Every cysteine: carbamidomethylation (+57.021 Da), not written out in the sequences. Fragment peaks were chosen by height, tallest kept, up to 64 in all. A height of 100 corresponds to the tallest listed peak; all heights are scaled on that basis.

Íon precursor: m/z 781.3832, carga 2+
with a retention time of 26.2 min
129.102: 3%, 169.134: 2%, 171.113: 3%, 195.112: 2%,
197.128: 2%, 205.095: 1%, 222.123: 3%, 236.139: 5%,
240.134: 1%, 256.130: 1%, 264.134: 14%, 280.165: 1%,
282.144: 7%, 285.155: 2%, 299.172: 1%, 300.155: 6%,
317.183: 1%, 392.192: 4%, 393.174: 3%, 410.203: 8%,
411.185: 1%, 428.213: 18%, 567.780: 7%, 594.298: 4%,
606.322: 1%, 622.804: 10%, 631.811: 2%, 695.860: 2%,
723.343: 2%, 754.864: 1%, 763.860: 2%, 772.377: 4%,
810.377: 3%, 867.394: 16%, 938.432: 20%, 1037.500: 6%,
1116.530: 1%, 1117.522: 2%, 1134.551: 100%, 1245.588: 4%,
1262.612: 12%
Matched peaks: 594.30 y5; 723.34 y6 +E; 810.38 y7 +S; 867.39 y8 +G; 938.43 y9 +A; 1037.50 y10 +V; 1134.55 y11 +P; 567.78 y11^2; 1262.61 y12 +Q; 631.81 y12^2; 695.86 y13^2 +K; 300.16 b2 +[Acetyl]-EK; 428.21 b3 +Q; 1117.52 y11-17; 1245.59 y12-17; 622.80 y12-18^2; 282.14 b2-18; 410.20 b3-18; 411.19 b3-17; 606.32 b5-18; 772.38 precursor-18^2; 169.13 PV-28 internal; 171.11 VA internal; 197.13 PV internal
Best candidate: [Acetyl]-EKQPVAGSEGAQYR
Chance of being right: 0.99
Could also be: n/a
Modified residues: acetylation on the N-terminus
Calculated mass: 1560.7532 Da
Matched intensity: 84%
Cleavages seen: 9 of 13
Species: Homo sapiens

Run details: Sample organism: Homo sapiens. Protease used: trypsin. Tandem mass spectra were obtained by HCD.